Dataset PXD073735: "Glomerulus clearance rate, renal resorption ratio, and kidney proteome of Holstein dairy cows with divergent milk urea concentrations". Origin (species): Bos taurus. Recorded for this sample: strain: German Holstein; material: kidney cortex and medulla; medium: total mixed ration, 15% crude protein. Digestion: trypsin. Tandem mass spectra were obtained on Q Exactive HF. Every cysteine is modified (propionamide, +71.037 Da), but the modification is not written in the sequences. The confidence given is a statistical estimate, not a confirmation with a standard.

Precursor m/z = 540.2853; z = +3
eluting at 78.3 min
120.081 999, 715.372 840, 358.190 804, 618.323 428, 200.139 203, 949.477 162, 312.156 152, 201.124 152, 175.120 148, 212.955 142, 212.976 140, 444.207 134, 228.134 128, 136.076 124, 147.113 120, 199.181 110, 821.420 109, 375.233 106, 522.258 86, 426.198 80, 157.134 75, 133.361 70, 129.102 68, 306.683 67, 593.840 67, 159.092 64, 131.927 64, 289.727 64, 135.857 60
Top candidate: NLDTIISFPGGESLR
Match probability: 99%
Chemical formula: C71H115N19O24
Theoretical neutral mass: 1617.8362 Da
Mass error: -1.3 ppm
Protein match: Indoleamine 2,3-dioxygenase 2 (IDO2, E1BPE1)
Residues: 151-165
Species: Bos taurus
Neutral mass: 1617.834 Da
Order not shown by the fragments: N1-L2, D3-T4, S7-F8, G10-E12, S13-L14
Fragment ions:
120.081	imm F
175.120	y1
200.139	a2
201.124	internal-IS
228.134	b2
358.190	y7^2
375.233	y3
426.198	b4-H2O
444.207	b4
618.323	y6
715.372	y7
949.477	y9